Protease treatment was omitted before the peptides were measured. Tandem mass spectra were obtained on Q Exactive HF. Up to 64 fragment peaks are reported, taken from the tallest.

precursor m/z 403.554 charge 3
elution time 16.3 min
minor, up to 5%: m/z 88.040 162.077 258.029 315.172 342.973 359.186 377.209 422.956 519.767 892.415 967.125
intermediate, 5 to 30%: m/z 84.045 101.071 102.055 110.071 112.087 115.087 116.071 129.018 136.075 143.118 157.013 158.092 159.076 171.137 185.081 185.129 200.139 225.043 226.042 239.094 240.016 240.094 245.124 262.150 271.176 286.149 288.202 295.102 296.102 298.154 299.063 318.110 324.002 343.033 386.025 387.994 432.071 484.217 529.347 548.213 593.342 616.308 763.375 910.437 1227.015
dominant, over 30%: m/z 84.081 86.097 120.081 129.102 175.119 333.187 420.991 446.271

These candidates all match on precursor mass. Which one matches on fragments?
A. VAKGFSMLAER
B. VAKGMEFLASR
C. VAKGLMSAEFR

Answer: B, VAKGMEFLASR.

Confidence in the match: 0.99
Fragment assignments: {"86.097": "imm L/I", "120.081": "imm F", "84.081": "imm K-NH3", "333.187": "y3", "446.271": "y4", "175.119": "y1", "84.045": "imm E-H2O", "102.055": "imm E", "262.150": "y2", "910.437": "y8", "143.118": "a2", "112.087": "imm R-NH3", "616.308": "b6", "158.092": "y1-NH3", "245.124": "y2-NH3", "763.375": "b7", "593.342": "y5", "159.076": "internal-AS", "185.129": "internal-LA", "318.110": "internal-GME", "200.139": "internal-AK", "892.415": "y8-H2O", "519.767": "y9 2+", "315.172": "y3-H2O"}